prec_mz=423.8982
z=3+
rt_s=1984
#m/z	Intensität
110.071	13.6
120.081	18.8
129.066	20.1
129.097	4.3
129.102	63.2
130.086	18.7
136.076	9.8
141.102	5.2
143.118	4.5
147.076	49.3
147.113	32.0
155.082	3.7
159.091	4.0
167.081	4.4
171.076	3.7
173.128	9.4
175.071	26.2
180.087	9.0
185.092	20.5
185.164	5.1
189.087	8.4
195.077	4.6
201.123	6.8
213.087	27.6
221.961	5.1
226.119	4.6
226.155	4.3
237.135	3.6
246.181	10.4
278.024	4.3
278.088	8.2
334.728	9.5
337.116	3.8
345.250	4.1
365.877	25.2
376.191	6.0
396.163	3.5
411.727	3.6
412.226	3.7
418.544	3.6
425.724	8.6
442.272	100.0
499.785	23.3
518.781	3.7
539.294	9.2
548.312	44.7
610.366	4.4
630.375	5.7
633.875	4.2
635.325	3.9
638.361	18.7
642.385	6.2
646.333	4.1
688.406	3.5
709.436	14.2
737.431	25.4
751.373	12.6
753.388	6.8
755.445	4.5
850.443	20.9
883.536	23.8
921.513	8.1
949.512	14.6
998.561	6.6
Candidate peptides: {"SSPDPVRGEVVK": "very strong"}
Modified residues: none; Molecular formula: C54H92N16O19; Calculated mass: 1268.6725 Da; Matched intensity: 61%; Backbone bonds with an ion: 6 of 11; Observed mass: 1268.673 Da; Order taken from the database: P5-E9
Peak identities: [(129.10, "y(1)-H2O"), (130.09, "y(1)-NH3"), (147.08, "a(2)"), (147.11, "y(1)"), (167.08, "internal SP-H2O"), (173.13, "y(3)^2+"), (175.07, "b(2)"), (185.09, "internal SP"), (213.09, "internal PD"), (246.18, "y(2)"), (345.25, "y(3)"), (365.88, "y(10)^3+"), (442.27, "y(8)^2+"), (499.79, "y(9)^2+"), (539.29, "internal PVRGE"), (548.31, "y(10)^2+"), (638.36, "internal PVRGEV"), (883.54, "y(8)"), (998.56, "y(9)")]

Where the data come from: Taxonomy: Homo sapiens. Conditions of this sample: extract: HLA-I bound peptides (immunoprecipitation). Data were acquired on peptides that had not been treated with a protease. Instrument: Orbitrap Fusion Lumos; fragmentation: HCD.